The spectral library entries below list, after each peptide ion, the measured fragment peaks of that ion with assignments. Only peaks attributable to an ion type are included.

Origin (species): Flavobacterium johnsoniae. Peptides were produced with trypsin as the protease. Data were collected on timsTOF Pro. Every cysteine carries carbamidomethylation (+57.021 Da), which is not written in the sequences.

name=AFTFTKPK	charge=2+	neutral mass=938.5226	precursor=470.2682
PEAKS
230.149 : 8 (internal TK)
244.165 : 10 (y2)
320.156 : 6 (b3)
350.173 : 3 (internal TFT)
352.209 : 5 (y6-H2O^2)
372.262 : 14 (y3)
377.218 : 3 (internal FTK)
455.293 : 4 (y4-H2O)
473.308 : 32 (y4)
478.268 : 4 (internal TFTK)
620.379 : 42 (y5)
678.354 : 3 (b6-H2O)
703.415 : 7 (y6-H2O)
721.425 : 100 (y6)
851.481 : 2 (y7-NH3)
868.486 : 9 (y7)
939.530 : 2 (prec)
Assignment confidence: confident

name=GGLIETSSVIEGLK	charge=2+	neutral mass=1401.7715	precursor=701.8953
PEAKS
228.134 : 19 (b3)
317.218 : 21 (y3)
341.224 : 14 (b4)
446.263 : 9 (y4)
559.349 : 39 (y5)
588.327 : 4 (y11^2)
658.420 : 8 (y6)
727.374 : 4 (b8-H2O)
745.453 : 26 (y7)
826.424 : 6 (b9-H2O)
832.480 : 58 (y8)
933.522 : 97 (y9)
1044.544 : 36 (y10-H2O)
1062.569 : 100 (y10)
1157.634 : 9 (y11-H2O)
1175.646 : 25 (y11)
Assignment confidence: confident

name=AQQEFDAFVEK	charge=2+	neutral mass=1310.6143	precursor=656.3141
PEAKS
276.152 : 9 (y2)
311.135 : 10 (b3-NH3)
328.159 : 14 (b3)
375.217 : 17 (y3)
457.204 : 9 (b4)
481.209 : 11 (internal FDAF)
522.287 : 19 (y4)
556.766 : 23 (y9^2)
593.327 : 43 (y5)
620.793 : 8 (y10^2)
708.349 : 33 (y6)
837.407 : 29 (y7-H2O)
855.419 : 44 (y7)
966.461 : 15 (y8-H2O)
984.466 : 76 (y8)
1094.516 : 69 (y9-H2O)
1095.496 : 58 (y9-NH3)
1112.528 : 100 (y9)
1222.578 : 36 (y10-H2O)
Assignment confidence: confident

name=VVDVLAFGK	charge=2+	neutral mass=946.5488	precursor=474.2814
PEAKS
328.186 : 16 (internal DVL)
351.204 : 22 (y3)
422.246 : 23 (y4)
535.328 : 13 (y5)
749.420 : 100 (y7)
848.489 : 25 (y8)
Assignment confidence: confident

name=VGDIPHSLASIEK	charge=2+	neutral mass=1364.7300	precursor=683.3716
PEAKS
272.122 : 2 (b3)
482.270 : 2 (b5)
619.326 : 2 (b6)
633.841 : 3 (y12^2)
747.426 : 2 (y7)
884.477 : 3 (y8)
959.476 : 4 (b10-H2O)
977.506 : 6 (b10)
981.533 : 22 (y9)
1365.730 : 100 (prec)
Assignment confidence: confident